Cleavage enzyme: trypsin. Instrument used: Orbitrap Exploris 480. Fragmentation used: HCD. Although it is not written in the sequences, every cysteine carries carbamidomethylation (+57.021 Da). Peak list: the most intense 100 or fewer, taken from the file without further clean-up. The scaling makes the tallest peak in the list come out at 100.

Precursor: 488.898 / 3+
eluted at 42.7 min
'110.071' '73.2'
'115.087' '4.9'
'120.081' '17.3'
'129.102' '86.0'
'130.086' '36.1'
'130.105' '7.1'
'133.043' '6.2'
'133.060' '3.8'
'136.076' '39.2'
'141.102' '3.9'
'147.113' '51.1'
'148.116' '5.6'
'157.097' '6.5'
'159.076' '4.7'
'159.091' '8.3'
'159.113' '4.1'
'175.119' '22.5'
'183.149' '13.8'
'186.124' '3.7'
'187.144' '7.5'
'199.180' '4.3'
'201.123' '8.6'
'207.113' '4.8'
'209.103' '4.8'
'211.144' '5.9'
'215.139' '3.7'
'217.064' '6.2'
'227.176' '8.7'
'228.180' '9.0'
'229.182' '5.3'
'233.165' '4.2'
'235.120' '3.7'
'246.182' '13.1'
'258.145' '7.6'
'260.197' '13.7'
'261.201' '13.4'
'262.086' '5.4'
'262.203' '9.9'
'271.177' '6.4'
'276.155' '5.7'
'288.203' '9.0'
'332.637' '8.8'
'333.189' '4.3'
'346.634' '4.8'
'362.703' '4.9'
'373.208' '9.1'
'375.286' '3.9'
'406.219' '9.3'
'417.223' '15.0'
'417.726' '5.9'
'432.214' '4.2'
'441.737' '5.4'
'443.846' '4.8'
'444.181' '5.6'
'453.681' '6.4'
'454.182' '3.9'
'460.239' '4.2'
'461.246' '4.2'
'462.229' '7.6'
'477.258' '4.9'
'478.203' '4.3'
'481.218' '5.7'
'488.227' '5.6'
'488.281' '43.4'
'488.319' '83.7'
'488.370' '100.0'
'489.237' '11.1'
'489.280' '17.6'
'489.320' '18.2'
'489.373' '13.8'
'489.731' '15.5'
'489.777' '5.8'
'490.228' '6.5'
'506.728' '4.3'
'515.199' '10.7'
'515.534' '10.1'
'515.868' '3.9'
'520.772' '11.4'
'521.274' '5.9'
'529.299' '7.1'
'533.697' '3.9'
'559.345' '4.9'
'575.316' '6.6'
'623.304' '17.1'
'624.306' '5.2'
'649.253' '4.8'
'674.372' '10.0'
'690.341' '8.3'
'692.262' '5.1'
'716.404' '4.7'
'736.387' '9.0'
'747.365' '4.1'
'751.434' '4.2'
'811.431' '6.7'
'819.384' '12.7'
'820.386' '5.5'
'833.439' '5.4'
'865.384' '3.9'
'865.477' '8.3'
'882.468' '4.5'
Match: M[+15.9949]NYSAAHDVALEK
Estimated confidence: secure, 99%
Other candidates: none found
Elemental formula: C62H97N17O22S
Calculated mass: 1463.6715 Da
Explained intensity: 32%
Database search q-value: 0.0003
Measured neutral mass: 1463.672 Da
Residues the ladder does not order: M1-N2, V9-L11
Annotated peaks:
imm(H)	110.071
y1-H2O	129.102
y1-NH3	130.086
y1-H2O M+1	130.105
imm(Y)	136.076
y1	147.113
y1 M+1	148.116
y2-H2O	258.145
b2	262.086
y2	276.155
y7++	406.219
y8++	441.737
y9++	477.258
y10++	520.772
y10++ M+1	521.274
y5	559.345
y6	674.372
y7	811.431
y8	882.468